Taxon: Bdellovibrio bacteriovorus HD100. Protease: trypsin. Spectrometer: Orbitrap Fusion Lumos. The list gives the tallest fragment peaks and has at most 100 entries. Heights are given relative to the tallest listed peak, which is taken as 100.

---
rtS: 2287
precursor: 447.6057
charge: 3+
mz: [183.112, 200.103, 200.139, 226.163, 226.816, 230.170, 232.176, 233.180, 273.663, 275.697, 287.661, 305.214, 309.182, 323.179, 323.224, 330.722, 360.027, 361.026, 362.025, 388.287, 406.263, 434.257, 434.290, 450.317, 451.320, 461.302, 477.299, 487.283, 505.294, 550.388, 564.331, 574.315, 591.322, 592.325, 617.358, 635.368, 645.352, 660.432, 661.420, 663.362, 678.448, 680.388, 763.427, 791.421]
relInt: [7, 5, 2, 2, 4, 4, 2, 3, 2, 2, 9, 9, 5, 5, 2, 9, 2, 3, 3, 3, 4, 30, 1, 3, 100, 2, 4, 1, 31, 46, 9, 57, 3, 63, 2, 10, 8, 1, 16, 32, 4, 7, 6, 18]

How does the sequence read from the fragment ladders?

The precursor has m/z 447.6057 and charge 3+, which gives a neutral mass of 1339.795 Da.

With water plus a proton (19.018) as the starting point, the y ladder from the C-terminus reads:
y1 451.320: +432.302 = K(+304.21)
y2 550.388: +99.068 = V
y3 678.448: +128.060 = Q
Last y ion to whole peptide (MH+): 662.35 = a stretch that the mass alone does not identify

b series | from N-terminus | start H+ (1.007):
b1 434.257: +433.250 = E with the terminal +304.21
b2 505.294: +71.037 = A
b3 592.325: +87.031 = S
b4 663.362: +71.037 = A
b5 791.421: +128.059 = Q
Delta (MH+ - H2O - last b): 531.37 = a gap (could be K(+304.21) + V, in either order)

The peptide assignment is (tmtpro)-EASAQVK(tmtpro), for which the calculated mass is 1339.796 Da.

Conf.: 0.98
What each peak is: 200.103 is int AQ; 226.163 is y1(2+); 275.697 is y2(2+); 305.214 is cleaved tag; 406.263 is a1; 434.257 is b1; 434.290 is y1-NH3; 451.320 is y1; 477.299 is a2; 487.283 is b2-H2O; 505.294 is b2; 550.388 is y2; 564.331 is a3; 574.315 is b3-H2O; 592.325 is b3; 635.368 is a4; 645.352 is b4-H2O; 660.432 is y3-H2O; 661.420 is y3-NH3; 663.362 is b4; 678.448 is y3; 763.427 is a5; 791.421 is b5